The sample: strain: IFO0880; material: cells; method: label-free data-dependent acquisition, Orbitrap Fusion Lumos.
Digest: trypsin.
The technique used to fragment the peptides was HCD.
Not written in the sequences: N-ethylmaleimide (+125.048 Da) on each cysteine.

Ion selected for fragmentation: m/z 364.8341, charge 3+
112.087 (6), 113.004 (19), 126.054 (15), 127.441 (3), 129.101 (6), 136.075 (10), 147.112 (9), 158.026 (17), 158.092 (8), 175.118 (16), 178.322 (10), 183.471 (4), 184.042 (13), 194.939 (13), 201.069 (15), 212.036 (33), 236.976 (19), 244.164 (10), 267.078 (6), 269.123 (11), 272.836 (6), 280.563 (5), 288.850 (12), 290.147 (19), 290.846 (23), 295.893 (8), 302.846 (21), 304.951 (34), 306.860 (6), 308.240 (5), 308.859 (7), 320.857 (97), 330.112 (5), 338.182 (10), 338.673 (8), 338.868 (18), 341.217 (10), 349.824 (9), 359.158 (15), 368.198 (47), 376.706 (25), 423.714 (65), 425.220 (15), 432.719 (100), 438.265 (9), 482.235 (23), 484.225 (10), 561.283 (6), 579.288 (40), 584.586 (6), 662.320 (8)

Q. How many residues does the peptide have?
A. Number of residues: 8.

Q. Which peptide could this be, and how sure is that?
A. CERPGSYR
Confidence: confident, 99%

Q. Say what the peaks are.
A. 175.12 y1+ +R | 338.18 y2+ +Y | 482.24 y4+ +GS | 579.29 y5+ +P | 290.15 y5++ | 368.20 y6++ +R | 432.72 y7++ +E | 158.09 y1-NH3+ | 423.71 y7-H2O++ | 201.07 a1+ | 330.11 a2+ | 359.16 p-NH3+++ | 112.09 imm. R-NH3 | 136.08 imm. Y